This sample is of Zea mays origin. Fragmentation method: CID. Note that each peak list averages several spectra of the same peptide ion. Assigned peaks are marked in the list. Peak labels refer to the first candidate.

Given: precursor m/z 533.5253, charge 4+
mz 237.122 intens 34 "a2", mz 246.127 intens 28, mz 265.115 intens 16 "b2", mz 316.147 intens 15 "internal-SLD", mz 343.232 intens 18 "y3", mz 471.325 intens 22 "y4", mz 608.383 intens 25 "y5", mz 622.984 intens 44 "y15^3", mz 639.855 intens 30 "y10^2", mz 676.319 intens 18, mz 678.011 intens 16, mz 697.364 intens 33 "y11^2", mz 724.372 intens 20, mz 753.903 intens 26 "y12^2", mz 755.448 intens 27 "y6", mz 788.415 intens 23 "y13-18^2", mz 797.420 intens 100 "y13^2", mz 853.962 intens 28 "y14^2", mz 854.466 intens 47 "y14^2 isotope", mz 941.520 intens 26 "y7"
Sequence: TYC(cam)LSLDHSIWFHKPVK (secure)
Theoretical neutral mass: 2130.0721 Da | Share of listed intensity explained: 86%